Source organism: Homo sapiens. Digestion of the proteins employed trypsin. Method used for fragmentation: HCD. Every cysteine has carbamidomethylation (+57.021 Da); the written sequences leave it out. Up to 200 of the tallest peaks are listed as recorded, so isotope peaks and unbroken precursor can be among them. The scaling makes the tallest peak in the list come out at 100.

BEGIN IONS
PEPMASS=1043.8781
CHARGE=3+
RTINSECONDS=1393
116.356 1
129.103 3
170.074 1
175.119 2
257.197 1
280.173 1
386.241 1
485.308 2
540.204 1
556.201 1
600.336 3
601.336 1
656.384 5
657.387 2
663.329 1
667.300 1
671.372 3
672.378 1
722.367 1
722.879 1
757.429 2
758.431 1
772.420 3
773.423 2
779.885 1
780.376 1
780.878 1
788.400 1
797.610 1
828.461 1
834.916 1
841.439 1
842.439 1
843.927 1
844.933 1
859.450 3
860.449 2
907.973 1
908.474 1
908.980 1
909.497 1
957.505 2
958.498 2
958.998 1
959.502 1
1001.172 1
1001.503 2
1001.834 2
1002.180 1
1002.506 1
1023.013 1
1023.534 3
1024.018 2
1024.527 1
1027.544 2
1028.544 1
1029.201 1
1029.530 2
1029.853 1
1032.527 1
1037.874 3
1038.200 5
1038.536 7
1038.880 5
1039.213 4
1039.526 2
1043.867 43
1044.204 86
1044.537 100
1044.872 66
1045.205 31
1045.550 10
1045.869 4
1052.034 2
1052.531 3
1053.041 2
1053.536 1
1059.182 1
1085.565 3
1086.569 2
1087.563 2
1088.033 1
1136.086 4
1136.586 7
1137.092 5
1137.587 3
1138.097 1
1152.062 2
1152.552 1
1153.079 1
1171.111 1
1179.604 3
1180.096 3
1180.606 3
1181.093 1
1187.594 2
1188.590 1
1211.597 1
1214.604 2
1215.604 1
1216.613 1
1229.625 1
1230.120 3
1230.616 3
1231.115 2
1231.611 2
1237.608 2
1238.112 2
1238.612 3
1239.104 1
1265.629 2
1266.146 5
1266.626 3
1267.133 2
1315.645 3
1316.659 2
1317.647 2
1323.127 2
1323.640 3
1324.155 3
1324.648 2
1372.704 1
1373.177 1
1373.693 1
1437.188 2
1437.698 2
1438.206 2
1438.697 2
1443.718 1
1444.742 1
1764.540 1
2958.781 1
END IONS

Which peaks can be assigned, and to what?
m/z 129.103: b2++
m/z 175.119: y1
m/z 257.197: b2
m/z 280.173: y5++
m/z 386.241: b3
m/z 485.308: b4
m/z 600.336: b5
m/z 601.336: b5 isotope
m/z 656.384: y6
m/z 657.387: y6 isotope
m/z 671.372: b6
m/z 672.378: b6 isotope
m/z 722.367: y14++
m/z 757.429: y7
m/z 758.431: y7 isotope
m/z 772.420: b7
m/z 773.423: b7 isotope
m/z 828.461: y8
m/z 834.916: b17-H2O++
m/z 841.439: b8-H2O
m/z 842.439: b8-H2O isotope
m/z 843.927: b17++
m/z 859.450: b8
m/z 860.449: b8 isotope
m/z 907.973: b18++
m/z 908.474: b18++ isotope
m/z 908.980: b18++ 2nd isotope
m/z 957.505: y9
m/z 958.498: b19++
m/z 958.998: b19++ isotope
m/z 959.502: b19++ 2nd isotope
m/z 1001.172: y30+++
m/z 1001.503: y30+++ isotope
m/z 1001.834: y30+++ 2nd isotope
m/z 1023.013: b20++
m/z 1027.544: b10
m/z 1028.544: b10 isotope
m/z 1037.874: prec-H2O+++
m/z 1038.200: prec-H2O+++ isotope
m/z 1038.536: prec-H2O+++ 2nd isotope
m/z 1043.867: prec+++
m/z 1044.204: prec+++ isotope
m/z 1044.537: prec+++ 2nd isotope
m/z 1044.872: prec+++ 3rd isotope
m/z 1052.034: y21++
m/z 1052.531: y21++ isotope
m/z 1053.041: y21++ 2nd isotope
m/z 1053.536: y21++ 3rd isotope
m/z 1085.565: y11
m/z 1086.569: y11 isotope
m/z 1087.563: y22++
m/z 1136.086: y23++
m/z 1136.586: y23++ isotope
m/z 1137.092: y23++ 2nd isotope
m/z 1137.587: y23++ 3rd isotope
m/z 1179.604: y24++
m/z 1180.096: y24++ isotope
m/z 1180.606: y24++ 2nd isotope
m/z 1214.604: y12
m/z 1215.604: y12 isotope
m/z 1216.613: y12 2nd isotope
m/z 1230.120: y25++
m/z 1230.616: y25++ isotope
m/z 1231.115: y25++ 2nd isotope
m/z 1231.611: y25++ 3rd isotope
m/z 1237.608: b25++
m/z 1238.112: b25++ isotope
m/z 1238.612: b25++ 2nd isotope
m/z 1239.104: b25++ 3rd isotope
m/z 1265.629: y26++
m/z 1315.645: y13
m/z 1316.659: y13 isotope
m/z 1323.127: y27++
m/z 1323.640: y27++ isotope
m/z 1372.704: y28++
m/z 1437.188: y29++
m/z 1437.698: y29++ isotope
m/z 1438.206: y29++ 2nd isotope
m/z 1438.697: y29++ 3rd isotope

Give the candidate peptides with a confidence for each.
KKEVDATSPAPSTSSTVKTEGAEATPGAQKR - very high